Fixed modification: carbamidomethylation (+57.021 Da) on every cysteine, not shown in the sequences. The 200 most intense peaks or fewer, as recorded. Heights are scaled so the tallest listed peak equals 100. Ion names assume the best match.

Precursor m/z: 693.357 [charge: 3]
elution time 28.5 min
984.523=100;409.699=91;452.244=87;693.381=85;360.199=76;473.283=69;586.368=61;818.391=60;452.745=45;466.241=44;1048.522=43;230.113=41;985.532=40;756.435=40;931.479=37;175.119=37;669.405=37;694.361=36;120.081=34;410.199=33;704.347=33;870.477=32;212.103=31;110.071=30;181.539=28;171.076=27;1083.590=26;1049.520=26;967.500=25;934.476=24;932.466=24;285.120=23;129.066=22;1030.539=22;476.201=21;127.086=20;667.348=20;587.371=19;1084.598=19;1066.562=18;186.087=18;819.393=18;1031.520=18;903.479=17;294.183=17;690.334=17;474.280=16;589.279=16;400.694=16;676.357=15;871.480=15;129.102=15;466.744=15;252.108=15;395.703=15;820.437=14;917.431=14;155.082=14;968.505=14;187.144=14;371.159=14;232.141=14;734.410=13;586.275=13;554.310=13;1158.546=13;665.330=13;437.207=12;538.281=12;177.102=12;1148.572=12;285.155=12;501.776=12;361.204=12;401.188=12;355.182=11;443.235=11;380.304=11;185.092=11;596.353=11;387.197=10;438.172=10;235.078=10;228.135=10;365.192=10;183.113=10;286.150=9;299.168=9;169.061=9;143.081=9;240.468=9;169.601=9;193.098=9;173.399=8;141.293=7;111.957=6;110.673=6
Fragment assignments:
175.119 y_1
360.199 y_3
473.283 y_4
586.368 y_5
820.437 y_7
934.476 y_8
1048.522 y_9
129.066 b_2
230.113 b_3
704.347 b_7
818.391 b_8
409.699 b_8(2+)
931.479 b_9
466.241 b_9(2+)
1030.539 b_10
286.150 y_2-NH3
669.405 y_6-CH4SO
756.435 y_7-CH4SO
870.477 y_8-CH4SO
984.523 y_9-CH4SO
1083.590 y_10-CH4SO
212.103 b_3-H2O
400.694 b_8-H2O(2+)
401.188 b_8-NH3(2+)
676.357 a_7
903.479 a_9
186.087 internal-GQ
228.135 internal-NI
252.108 internal-HN
365.192 internal-HNI
476.201 internal-SHHN
110.071 imm(H)
361.204 y_3+i
410.199 b_8(2+)+i
466.744 b_9(2+)+i
587.371 y_5+i
819.393 b_8+i
871.480 y_8-CH4SO+i
985.532 y_9-CH4SO+i
1049.520 y_9+i
1084.598 y_10-CH4SO+i
Assignment: GATLSHHNIVNNSM[Oxidation]LIGQR (prob. 99%)
Chemical formula: C86H144N30O28S
Matched intensity: 57%
Bonds covered: 12 of 18
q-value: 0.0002
Source protein: Medium-chain acyl-CoA ligase ACSF2, mitochondrial (Acsf2, Q8VCW8)
Protein positions: 272-290
Observed mass: 2077.049 Da

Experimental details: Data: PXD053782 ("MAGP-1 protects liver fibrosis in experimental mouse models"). Sample source (organism): Mus musculus. Experimental condition: material: liver extracellular matrix scaffold; genotype: wild type (Mfap2+/+ littermate); treatment: carbon tetrachloride (CCl4) injection; time: 8 weeks of CCl4; extract: decellularized insoluble matrix, in-solution digest. Digested with trypsin. How were the spectra acquired? On LTQ Orbitrap Elite, using HCD.